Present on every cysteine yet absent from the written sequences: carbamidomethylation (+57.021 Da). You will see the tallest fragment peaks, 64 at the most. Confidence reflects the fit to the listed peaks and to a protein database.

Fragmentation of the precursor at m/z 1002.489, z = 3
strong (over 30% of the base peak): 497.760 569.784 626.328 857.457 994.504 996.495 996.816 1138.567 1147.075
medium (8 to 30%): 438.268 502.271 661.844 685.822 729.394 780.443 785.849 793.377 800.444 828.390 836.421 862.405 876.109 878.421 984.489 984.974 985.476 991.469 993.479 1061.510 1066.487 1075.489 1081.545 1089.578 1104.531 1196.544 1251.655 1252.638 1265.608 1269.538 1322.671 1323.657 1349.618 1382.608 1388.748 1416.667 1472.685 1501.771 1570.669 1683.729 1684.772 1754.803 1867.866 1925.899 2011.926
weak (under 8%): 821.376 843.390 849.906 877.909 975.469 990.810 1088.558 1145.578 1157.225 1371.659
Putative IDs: {"YTDEFNVREDLMGLAIGSHGANIQQAR": "90%"}
PTMs: none; Chemical formula: C128H201N39O43S; Monoisotopic mass: 3004.4461 Da; Intensity explained: 56%; Bonds covered: 13 of 26; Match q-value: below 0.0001; Taxon: Nasonia vitripennis; Precursor neutral mass: 3004.445 Da; Residues the ladder does not order: Y1-D3, E4-D10, M12-G13, N22-I23, Q24-R27
Ions assigned:
502.271  y_4+
729.394  y_6+
800.444  y_7+
857.457  y_8+
994.504  y_9+
497.760  y_9++
1081.545  y_10+
1138.567  y_11+
569.784  y_11++
1251.655  y_12+
626.328  y_12++
1322.671  y_13+
661.844  y_13++
876.109  y_24+++
1269.538  b_10+
1382.608  b_11+
1570.669  b_13+
785.849  b_13++
1754.803  b_15+
877.909  b_15++
1867.866  b_16+
2011.926  b_18+
1066.487  b_19-NH3++
1371.659  b_25-H2O++
996.495  parent-H2O+++
996.816  parent-NH3+++

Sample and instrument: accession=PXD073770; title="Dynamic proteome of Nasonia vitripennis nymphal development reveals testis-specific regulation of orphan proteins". Source organism: Nasonia vitripennis. The protease here was trypsin. MS instrument: Q Exactive HF.